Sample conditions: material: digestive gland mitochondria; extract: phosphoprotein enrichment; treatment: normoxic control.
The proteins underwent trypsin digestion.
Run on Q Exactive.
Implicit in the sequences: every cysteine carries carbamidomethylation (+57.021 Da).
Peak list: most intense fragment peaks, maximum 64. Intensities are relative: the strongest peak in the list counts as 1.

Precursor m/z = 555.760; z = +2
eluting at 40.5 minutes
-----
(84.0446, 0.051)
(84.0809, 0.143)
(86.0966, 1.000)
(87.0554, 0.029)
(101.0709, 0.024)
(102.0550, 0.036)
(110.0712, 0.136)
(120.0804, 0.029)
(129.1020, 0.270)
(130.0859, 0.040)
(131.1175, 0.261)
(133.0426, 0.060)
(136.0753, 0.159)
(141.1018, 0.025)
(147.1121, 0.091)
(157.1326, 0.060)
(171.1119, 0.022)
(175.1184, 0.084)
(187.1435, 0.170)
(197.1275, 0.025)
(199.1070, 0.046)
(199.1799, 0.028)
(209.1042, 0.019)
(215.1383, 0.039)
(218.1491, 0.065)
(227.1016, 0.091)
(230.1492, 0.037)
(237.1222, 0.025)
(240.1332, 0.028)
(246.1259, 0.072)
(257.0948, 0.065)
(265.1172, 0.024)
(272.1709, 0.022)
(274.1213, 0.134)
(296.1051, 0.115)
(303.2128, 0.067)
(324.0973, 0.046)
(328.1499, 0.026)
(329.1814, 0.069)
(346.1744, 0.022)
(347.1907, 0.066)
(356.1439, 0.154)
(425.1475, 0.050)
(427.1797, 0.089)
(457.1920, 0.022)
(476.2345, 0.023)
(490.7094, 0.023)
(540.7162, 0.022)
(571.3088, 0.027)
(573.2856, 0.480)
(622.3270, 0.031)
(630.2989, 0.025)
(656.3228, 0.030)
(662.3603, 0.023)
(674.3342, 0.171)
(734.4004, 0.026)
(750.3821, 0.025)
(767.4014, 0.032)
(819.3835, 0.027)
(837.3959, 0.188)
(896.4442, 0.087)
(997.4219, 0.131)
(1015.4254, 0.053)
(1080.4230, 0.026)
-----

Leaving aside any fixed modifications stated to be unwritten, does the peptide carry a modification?
None.

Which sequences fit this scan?
ICYTPEEAK [99%]

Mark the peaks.
84.04: imm. E-H2O | 84.08: imm. K-NH3 | 86.10: imm. L/I | 102.06: imm. E | 129.10: y1-H2O+ | 130.09: y1-NH3+ | 133.04: imm. C(cam) | 136.08: imm. Y | 147.11: y1+ | 171.11: internal-TP-CO | 199.11: internal-TP | 218.15: y2+ | 227.10: internal-PE | 237.12: internal-YT-CO | 246.13: a2+ | 265.12: internal-YT | 274.12: b2+ | 296.11: internal-CY-CO | 324.10: internal-CY | 328.15: internal-TPE | 329.18: y3-H2O+ | 347.19: y3+ | 356.14: internal-PEE | 425.15: internal-CYT | 427.18: internal-PEEA | 457.19: internal-TPEE | 476.23: y4+ | 573.29: y5+ | 656.32: y6-H2O+ | 674.33: y6+ | 819.38: y7-H2O+ | 837.40: y7+ | 997.42: y8+

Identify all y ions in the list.
y1, y2, y3, y4, y5, y6, y7 and y8.